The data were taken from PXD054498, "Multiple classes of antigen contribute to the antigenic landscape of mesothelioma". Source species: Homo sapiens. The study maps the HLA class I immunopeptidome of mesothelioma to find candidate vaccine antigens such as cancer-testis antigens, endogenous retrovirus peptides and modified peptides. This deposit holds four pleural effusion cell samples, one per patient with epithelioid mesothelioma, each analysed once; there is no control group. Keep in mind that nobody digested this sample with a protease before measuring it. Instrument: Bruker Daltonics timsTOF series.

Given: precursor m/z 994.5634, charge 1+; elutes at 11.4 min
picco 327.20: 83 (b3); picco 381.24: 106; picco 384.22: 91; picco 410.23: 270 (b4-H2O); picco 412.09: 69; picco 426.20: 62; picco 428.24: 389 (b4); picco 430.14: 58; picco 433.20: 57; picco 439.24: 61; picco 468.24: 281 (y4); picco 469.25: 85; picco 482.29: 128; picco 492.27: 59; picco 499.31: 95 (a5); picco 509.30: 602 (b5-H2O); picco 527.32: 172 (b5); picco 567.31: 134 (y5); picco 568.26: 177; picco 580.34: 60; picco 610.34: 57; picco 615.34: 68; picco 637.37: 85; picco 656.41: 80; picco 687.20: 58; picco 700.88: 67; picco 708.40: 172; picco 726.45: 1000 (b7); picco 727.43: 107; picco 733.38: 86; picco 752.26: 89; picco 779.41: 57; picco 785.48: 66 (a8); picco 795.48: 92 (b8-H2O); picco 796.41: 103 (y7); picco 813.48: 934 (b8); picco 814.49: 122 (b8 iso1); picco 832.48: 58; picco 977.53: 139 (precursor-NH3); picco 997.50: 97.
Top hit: VVQTVKASY [good]
Mods: none; Chemical formula: C45H75N11O14; Calculated monoisotopic mass: 993.5495 Da; Precursor error: +6.7 ppm; Matched intensity: 68%; Cleavages seen: 6 of 8; Protein match: Catenin alpha-1 (CTNNA1, P35221); Position in protein: 829-837